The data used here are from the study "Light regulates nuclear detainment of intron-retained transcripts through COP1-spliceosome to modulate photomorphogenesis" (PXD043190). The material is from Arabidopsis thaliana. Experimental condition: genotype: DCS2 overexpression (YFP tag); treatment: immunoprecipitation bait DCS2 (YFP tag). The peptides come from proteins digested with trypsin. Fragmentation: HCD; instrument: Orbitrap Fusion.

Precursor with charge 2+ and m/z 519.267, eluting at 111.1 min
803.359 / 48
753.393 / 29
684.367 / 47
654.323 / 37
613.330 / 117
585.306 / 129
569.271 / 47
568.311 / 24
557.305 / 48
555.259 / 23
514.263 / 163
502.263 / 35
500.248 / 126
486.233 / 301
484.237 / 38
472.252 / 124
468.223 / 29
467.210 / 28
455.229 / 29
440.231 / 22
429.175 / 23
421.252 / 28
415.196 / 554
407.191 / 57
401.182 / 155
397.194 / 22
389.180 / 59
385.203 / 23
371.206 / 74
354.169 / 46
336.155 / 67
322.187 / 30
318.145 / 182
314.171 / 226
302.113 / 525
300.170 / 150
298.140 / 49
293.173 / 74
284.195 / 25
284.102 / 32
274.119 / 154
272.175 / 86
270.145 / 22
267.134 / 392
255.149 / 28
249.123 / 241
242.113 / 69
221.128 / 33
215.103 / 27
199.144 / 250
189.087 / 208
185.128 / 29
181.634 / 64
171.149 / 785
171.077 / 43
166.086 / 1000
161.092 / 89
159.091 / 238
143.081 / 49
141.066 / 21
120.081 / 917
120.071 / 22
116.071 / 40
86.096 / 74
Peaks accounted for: 166.086 (y1), 267.134 (y2), 354.169 (y3), 199.144 (b2), 314.171 (b3), 500.248 (b4), 613.330 (b5), 684.367 (b6), 249.123 (y2-18), 336.155 (y3-18), 407.191 (y4-18), 753.393 (b7-18), 171.149 (a2), 472.252 (a4), 161.092 (internal ST-28), 171.077 (internal ST-18), 185.128 (internal LA), 189.087 (internal ST), 215.103 (internal VD), 272.175 (internal WL-28), 274.119 (internal DW-28), 300.170 (internal WL), 302.113 (internal DW), 371.206 (internal WLA), 401.182 (internal VDW), 415.196 (internal DWL), 486.233 (internal DWLA), 514.263 (internal VDWL), 86.096 (Imm-L/I), 120.081 (Imm-F), 159.091 (Imm-W)
Likeliest peptide: VVDWLASTF
Assignment confidence: very strong
Modified residues: none
Formula: C50H72N10O14
Calculated mass: 1036.5229 Da
Explained intensity: 84%
Backbone bonds with an ion: 7 of 8
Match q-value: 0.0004
Observed mass: 1036.519 Da
Cleavage: one end was not made by the enzyme